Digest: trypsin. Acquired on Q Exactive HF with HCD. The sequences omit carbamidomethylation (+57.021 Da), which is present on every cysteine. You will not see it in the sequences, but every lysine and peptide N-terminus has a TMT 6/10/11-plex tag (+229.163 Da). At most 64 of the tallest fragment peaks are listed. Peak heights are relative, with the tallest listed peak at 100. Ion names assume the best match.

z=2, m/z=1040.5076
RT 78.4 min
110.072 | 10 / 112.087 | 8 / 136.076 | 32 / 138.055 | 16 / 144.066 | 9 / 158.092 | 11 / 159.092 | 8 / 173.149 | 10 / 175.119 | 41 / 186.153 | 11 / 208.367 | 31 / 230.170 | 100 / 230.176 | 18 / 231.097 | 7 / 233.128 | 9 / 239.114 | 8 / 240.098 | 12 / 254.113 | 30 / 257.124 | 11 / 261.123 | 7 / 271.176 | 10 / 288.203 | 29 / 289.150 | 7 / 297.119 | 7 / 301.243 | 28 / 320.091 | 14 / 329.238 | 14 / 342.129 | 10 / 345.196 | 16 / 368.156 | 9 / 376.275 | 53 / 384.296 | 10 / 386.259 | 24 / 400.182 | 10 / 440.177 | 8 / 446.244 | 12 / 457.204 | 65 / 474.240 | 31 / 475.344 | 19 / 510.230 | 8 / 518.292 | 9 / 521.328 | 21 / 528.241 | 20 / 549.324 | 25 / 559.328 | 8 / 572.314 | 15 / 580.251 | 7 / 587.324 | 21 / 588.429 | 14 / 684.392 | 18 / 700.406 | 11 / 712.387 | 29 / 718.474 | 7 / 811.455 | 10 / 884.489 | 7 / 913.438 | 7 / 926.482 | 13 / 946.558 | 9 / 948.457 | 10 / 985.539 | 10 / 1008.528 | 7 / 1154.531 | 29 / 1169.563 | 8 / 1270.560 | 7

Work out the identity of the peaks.
- 230.170: cleaved tag
- 175.119: y1
- 136.076: immonium Y
- 712.387: b4
- 288.203: y2
- 1154.531: y9
- 301.243: a1
- 549.324: b3
- 386.259: b2
- 521.328: a3
- 684.392: a4
- 329.238: b1
- 926.482: b6
- 158.092: y1-NH3
- 271.176: y2-NH3
- 811.455: b5
- 518.292: y4
- 112.087: immonium R-NH3
- 1169.563: b8

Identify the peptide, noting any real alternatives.
VGYYVN[Deamidated]NEYTETELR
Conf.: confident

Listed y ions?
y1, y2, y4 and y9.

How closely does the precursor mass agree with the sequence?
m/z calculated: 1040.5073. Resulting error: +0.3 ppm.

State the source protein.
Histone chaperone ASF1A (ASF1A, Q9Y294), residues 109 to 123.

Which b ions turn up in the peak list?
b1, b2, b3, b4, b5, b6 and b8.